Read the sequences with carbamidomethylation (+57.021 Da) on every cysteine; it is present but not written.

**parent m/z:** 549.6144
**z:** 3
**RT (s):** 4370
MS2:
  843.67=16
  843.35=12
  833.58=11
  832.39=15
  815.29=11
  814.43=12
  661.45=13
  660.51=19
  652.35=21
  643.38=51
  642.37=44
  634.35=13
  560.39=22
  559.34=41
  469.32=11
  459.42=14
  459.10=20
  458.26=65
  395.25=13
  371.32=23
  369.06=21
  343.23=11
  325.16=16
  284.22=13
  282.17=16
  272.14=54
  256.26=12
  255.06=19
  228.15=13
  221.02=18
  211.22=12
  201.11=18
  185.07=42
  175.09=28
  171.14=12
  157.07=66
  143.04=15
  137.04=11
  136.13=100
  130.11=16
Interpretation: SPPSIVAYGDTTSVPR
Confidence: 99%
Modifications: none | Molecular formula: C72H115N19O25 | Calculated monoisotopic mass: 1645.8312 Da | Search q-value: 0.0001 | Order not shown by the fragments: S1-P2, I5-A7, G9-T11
Peak identities: 136.13 imm Y, 157.07 a2 or y1-H2O, 175.09 y1, 185.07 b2, 272.14 y2, 282.17 b3, 369.06 b4, 371.32 y3, 458.26 y4, 459.10 y4 13C, 559.34 y5, 634.35 b7-H2O, 642.37 y6-H2O, 652.35 b7, 814.43 y8-H2O, 832.39 y8

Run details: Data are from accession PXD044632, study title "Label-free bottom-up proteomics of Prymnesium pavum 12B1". Sample origin: Prymnesium parvum. The sample: strain: 12B1; material: lyophilized cell pellet; extract: tryptic peptides (urea/SDS lysate). For digestion, trypsin was used. Setup: Orbitrap Fusion, HCD. Fragment m/z values are accurate only to about 0.5.